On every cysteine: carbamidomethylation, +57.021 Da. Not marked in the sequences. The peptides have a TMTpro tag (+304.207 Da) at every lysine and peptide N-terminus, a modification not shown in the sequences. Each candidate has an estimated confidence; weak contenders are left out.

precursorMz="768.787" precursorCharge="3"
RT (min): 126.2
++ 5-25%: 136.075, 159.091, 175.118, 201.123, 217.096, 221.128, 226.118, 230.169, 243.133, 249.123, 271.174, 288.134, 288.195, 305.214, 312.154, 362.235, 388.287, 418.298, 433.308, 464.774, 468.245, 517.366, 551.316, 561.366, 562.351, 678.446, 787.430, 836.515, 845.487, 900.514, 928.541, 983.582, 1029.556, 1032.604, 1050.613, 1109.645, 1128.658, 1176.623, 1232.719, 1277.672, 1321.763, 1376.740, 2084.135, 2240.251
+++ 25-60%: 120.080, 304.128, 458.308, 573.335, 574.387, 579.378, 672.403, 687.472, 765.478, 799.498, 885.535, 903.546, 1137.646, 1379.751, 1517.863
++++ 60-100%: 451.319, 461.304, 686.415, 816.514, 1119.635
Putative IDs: {"LVGLESFSLAFASVQK": "99%"}
Formula: C95[13C]14H176N20[15N]4O29
Calculated monoisotopic mass: 2303.3386 Da
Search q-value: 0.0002
From protein: Small subunit processome component 20 homolog (Utp20, Q5XG71)
Organism: Mus musculus
Stretches of unproven order: L9-A10
Peak identities: 451.32: y1, 579.38: y2, 678.45: y3, 765.48: y4, 836.52: y5, 983.58: y6, 418.30: b1, 517.37: b2, 574.39: b3, 687.47: b4, 816.51: b5, 903.55: b6, 1050.61: b7, 1137.65: b8, 1321.76: b10, 433.31: y1-18, 561.37: y2-18, 562.35: y2-17, 885.54: b6-18, 1032.60: b7-18, 1119.64: b8-18, 1232.72: b9-18, 1109.65: a8, 201.12: SL internal, 243.13: LE internal, 120.08: F immonium, 305.21: tag ion

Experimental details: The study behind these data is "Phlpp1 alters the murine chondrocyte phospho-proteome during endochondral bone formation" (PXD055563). The biological material was derived from Mus musculus. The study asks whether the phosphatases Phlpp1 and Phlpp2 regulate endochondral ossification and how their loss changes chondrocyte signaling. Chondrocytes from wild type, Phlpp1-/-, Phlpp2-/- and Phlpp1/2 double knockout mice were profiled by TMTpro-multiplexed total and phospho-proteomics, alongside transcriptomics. Sample details: material: chondrocytes; extract: total protein (unenriched); fraction: 03. Protease for the digest: trypsin. MS instrument: Orbitrap Fusion Lumos.